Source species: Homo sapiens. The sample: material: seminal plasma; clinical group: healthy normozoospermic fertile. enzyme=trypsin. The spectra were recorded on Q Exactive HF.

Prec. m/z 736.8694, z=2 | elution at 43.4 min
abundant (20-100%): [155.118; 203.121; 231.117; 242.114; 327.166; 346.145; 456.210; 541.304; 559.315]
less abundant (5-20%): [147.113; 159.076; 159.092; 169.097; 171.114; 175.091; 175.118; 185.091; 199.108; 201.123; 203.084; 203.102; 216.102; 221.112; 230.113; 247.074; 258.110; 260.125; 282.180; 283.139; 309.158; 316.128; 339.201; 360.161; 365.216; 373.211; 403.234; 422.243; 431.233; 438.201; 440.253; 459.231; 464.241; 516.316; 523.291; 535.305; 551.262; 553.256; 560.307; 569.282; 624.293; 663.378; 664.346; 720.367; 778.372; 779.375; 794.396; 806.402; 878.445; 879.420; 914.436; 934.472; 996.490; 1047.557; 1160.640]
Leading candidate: VMDLPTQEPALGTT (0.80); alternatively another sequence or form (0.20)
Peak assignments: 346.145 = b3, 456.210 = PTQE internal, 203.121 = a2, 541.304 = y6-H2O, 231.117 = b2, 559.315 = y6, 327.166 = PTQ internal, 260.125 = y3-H2O, 203.102 = y2-H2O, 373.211 = y4-H2O, 221.112 = y2, 309.158 = PTQ-H2O internal, 431.233 = a4, 914.436 = b8, 440.253 = LPTQ internal, 360.161 = MDL internal, 459.231 = b4